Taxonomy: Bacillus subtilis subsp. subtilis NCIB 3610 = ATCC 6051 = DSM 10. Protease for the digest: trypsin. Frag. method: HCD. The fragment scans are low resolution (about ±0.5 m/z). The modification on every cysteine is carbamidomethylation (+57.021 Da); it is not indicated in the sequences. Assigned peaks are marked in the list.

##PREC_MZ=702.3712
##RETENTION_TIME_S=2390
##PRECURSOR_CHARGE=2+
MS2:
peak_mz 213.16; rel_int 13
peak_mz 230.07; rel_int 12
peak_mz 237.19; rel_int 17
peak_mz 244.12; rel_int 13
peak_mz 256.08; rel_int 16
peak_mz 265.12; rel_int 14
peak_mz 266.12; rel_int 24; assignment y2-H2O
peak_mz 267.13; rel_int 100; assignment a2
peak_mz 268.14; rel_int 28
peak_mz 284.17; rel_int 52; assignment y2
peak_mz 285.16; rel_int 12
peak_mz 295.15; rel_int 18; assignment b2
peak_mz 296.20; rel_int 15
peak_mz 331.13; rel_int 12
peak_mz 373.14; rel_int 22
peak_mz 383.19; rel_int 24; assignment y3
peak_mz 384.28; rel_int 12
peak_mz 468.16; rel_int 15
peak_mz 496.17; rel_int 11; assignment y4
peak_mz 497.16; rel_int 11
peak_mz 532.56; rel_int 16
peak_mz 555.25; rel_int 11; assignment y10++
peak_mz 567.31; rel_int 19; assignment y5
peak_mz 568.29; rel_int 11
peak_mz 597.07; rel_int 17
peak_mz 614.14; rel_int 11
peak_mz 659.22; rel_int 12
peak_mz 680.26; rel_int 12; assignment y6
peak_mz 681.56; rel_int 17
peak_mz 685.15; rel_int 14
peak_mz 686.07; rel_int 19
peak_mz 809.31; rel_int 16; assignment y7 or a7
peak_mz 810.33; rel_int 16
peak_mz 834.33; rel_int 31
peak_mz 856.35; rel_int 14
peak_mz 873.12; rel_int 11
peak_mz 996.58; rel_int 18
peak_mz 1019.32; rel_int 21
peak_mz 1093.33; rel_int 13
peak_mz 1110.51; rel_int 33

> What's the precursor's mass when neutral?
With 1.00728 as the proton mass, (m/z − 1.00728) × 2 = 1402.728 Da.

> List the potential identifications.
FFNGEELAIVHK
ID confidence: 99%
Other contenders: nothing close